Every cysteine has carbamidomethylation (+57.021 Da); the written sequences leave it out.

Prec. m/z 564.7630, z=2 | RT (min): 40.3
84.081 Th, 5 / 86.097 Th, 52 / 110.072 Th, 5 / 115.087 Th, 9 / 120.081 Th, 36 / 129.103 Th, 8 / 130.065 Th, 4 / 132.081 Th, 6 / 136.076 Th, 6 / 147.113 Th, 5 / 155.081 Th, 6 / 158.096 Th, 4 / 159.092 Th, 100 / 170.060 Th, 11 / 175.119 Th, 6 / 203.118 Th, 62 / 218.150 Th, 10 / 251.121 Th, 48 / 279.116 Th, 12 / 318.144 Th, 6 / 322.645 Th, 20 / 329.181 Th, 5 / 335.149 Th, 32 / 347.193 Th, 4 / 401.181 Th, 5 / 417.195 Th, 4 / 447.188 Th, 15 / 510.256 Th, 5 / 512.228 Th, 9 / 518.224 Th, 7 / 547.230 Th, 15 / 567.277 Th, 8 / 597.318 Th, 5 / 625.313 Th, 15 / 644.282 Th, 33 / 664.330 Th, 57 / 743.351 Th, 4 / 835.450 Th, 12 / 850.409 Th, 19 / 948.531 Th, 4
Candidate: FMWPGYEAK
Reliability: very high, 99%
Runners-up: -
Elemental formula: C55H73N11O13S
Theoretical neutral mass: 1127.5110 Da
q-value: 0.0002
Protein: Type II secretion system protein F domain protein (MXAN_4650, Q1D3F7)
Organism: Myxococcus xanthus
Measured neutral mass: 1127.511 Da
Order not shown by the fragments: F1-M2
Matched peaks: immonium K-NH3 = 84.081, immonium F = 120.081, y1-H2O = 129.103, immonium Y = 136.076, y1 = 147.113, internal PG = 155.081, immonium W = 159.092, y2 = 218.150, a2 = 251.121, b2 = 279.116, internal PGY = 318.144, y3-H2O = 329.181, y3 = 347.193, y7-NH3^2+ = 417.195, b3-H2O = 447.188, y4 = 510.256, internal PGYEA = 518.224, y5 = 567.277, y6 = 664.330, y7 = 850.409

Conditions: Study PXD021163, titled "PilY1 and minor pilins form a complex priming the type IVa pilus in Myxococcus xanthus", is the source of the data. The sample analysed here came from Myxococcus xanthus DK 1622. Digested with trypsin. The experiment used Q Exactive as its mass spectrometer.